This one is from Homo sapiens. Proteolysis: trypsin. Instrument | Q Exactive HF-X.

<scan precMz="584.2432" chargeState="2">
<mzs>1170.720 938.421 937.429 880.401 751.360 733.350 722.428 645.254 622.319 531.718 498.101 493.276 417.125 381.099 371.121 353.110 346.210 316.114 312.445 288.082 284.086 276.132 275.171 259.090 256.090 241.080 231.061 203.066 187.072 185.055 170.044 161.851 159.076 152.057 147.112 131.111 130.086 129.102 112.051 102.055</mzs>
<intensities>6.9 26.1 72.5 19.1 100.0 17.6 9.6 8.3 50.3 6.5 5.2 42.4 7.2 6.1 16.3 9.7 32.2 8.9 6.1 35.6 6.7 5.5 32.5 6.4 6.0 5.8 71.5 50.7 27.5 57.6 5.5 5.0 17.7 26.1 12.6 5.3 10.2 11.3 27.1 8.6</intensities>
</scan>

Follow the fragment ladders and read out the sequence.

The precursor's neutral mass is 1166.472 Da, given m/z 584.2432 and charge 2+.

The y series goes from the C-terminus, and its starting value is water plus a proton (19.018):
y1 147.112: +128.094 = K
y? 275.171: +128.059 = a gap, perhaps Q, or A + G
y? 346.210: +71.039 = A
y? 493.276: +147.066 = F
y? 622.319: +129.043 = E
y? 751.360: +129.041 = E
y? 880.401: +129.041 = E
y? 937.429: +57.028 = G
Spacing between the final y ion and MH+: 230.05 = a mass that would fit D + D

b fragments, read from the N-terminus, starting with one proton (1.007):
b2 231.061: +230.054 = a mass that would fit D + D
b3 288.082: +57.021 = G
b4 417.125: +129.043 = E

Partial sequence: <230.054>GEEEFA<128.059>K.

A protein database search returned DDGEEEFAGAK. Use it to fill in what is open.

The gap of 230.054 is DD, calculated 230.054.
The gap of 128.059 is GA, calculated 128.059.
Total: 1166.473 Da calculated, 1166.472 Da from the precursor.

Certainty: confident, 99%
Assigned peaks:
102.055 imm. E
129.102 y1-18
130.086 y1-17
147.112 y1
159.076 int. GE-28
187.072 int. GE
203.066 a2
231.061 b2
241.080 int. EE-18
259.090 int. EE
275.171 y3
276.132 int. FAG
288.082 b3
316.114 int. GEE
346.210 y4
417.125 b4
493.276 y5
622.319 y6
733.350 y7-18
751.360 y7
880.401 y8
937.429 y9